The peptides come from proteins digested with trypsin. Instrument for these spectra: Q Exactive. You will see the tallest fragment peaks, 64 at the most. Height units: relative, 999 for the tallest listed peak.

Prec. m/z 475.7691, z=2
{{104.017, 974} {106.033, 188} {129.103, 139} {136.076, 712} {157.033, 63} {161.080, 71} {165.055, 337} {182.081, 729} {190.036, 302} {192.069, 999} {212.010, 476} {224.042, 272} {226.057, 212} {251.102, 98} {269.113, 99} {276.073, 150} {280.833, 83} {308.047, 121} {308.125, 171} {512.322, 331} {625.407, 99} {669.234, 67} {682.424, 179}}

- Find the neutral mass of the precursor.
  Multiplying (m/z − 1.00728) by 2 gives a neutral mass of 949.524 Da.

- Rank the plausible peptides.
  RLIEIGSY 99%

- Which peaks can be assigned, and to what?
  136.076: immonium Y; 182.081: y1; 251.102: y2-H2O; 269.113: y2; 308.125: y3-H2O; 512.322: b4; 625.407: b5; 682.424: b6

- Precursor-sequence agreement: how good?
  m/z calculated: 475.7689. Resulting error: +0.4 ppm.

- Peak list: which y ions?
  y1 and y2.